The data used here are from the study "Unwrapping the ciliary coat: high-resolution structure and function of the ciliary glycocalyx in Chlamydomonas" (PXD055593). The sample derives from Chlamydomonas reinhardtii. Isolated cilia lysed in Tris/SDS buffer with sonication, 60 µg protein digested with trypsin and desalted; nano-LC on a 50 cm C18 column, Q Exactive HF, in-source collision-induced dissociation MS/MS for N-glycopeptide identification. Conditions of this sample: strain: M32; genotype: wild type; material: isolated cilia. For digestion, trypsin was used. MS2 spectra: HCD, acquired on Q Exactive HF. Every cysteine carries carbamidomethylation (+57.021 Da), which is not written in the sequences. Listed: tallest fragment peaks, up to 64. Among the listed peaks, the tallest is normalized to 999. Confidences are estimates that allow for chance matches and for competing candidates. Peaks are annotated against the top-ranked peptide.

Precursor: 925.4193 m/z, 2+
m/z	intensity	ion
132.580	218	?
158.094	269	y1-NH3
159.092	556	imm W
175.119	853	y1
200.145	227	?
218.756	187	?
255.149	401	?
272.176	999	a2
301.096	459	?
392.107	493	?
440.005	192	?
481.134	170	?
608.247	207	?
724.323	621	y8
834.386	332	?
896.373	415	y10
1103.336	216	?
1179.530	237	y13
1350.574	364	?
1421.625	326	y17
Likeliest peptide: WLEAGGGPSVGDGSSSGSSR (confidence 90%)
Precursor mass error: +0.1 ppm; Intensity explained: 55%; Backbone bonds with an ion: 5 of 19; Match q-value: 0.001; Protein: Uncharacterized protein (CHLRE_10g423600v5, A0A2K3D9D5); Location: 315-334; Residues whose order the peaks leave open: W1-E3, A4-G7, P8-V10, G11-D12, G13-S19